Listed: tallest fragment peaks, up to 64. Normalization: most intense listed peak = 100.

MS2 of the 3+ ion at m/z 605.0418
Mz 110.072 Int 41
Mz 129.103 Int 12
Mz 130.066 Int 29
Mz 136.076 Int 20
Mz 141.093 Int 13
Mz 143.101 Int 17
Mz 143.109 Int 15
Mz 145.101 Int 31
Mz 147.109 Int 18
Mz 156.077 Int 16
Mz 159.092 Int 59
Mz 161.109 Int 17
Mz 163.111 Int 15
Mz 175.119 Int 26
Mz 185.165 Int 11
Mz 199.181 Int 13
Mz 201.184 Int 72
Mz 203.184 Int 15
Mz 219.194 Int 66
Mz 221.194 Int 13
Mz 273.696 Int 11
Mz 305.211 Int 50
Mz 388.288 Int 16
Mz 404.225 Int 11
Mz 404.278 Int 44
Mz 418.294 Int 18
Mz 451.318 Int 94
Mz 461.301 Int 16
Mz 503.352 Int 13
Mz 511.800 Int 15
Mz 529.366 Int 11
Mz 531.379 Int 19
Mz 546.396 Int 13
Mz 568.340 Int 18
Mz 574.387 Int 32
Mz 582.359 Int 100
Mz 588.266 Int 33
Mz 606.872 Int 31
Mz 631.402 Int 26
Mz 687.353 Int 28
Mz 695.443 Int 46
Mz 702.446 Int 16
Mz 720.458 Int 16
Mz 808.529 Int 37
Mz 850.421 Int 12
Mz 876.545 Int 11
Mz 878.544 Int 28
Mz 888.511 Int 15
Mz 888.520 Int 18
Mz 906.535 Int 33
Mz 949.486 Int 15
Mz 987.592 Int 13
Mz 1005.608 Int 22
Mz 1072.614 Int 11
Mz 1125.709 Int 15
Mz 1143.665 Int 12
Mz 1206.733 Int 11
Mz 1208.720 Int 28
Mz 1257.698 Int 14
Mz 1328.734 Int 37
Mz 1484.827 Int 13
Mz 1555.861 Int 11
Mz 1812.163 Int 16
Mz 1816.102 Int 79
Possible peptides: {"K(itraq8)LSSWVLLMK(itraq8)": "moderate", "(itraq8)-KLSSWVLLMK(itraq8)": "very low"}
The fragments leave the site open.
Observed mass: 1812.104 Da
Labelled peaks under the best match:
451.318 y1
582.359 y2
695.443 y3
808.529 y4
546.396 b2
273.696 b2 2+
720.458 b4
906.535 b5
1005.608 b6
529.366 b2-NH3
702.446 b4-H2O
888.520 b5-H2O
987.592 b6-H2O
878.544 a5
159.092 W immonium
305.211 tag ion

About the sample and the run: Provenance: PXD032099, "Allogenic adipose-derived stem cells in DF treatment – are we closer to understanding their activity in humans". Sample from Homo sapiens. Sample conditions: material: wound scraping; clinical group: neuropathic diabetic foot ulcer. Proteolysis was carried out with trypsin. The data come from Q Exactive. These are deconvoluted peaks, so an ion of higher charge, the precursor included, can appear at its 1+ m/z.